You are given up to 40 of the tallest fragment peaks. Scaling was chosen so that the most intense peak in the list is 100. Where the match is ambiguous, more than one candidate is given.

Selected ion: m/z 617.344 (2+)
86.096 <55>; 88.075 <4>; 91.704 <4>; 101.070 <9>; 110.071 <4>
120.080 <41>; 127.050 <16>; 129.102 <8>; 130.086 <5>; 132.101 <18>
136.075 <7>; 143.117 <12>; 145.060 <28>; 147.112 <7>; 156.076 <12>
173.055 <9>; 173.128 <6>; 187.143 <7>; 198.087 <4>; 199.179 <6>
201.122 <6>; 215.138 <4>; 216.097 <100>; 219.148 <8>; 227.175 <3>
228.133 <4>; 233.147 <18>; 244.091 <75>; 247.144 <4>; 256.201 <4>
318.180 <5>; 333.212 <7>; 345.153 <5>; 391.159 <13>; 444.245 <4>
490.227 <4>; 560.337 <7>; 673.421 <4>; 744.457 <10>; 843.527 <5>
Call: (cam)-DAFVAIVQSVK (0.85)
Elemental formula: C56H92N14O17
Explained intensity: 75%
Cleavages seen: 8 of 10
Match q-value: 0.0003
Precursor neutral mass: 1232.673 Da
Stretches of unproven order: V7-Q8, S9-V10
Matched peaks: 147.112 -> y1 | 333.212 -> y3 | 560.337 -> y5 | 673.421 -> y6 | 744.457 -> y7 | 843.527 -> y8 | 173.055 -> b1 | 244.091 -> b2 | 391.159 -> b3 | 490.227 -> b4 | 129.102 -> y1-H2O | 130.086 -> y1-NH3 | 444.245 -> y4-NH3 | 145.060 -> a1 | 216.097 -> a2 | 219.148 -> int FV-CO | 228.133 -> int VQ | 247.144 -> int FV | 318.180 -> int AFV | 86.096 -> imm(L/I) | 101.070 -> imm(Q) | 120.080 -> imm(F)

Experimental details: The peptides result from digestion with trypsin. The method of fragmentation was HCD.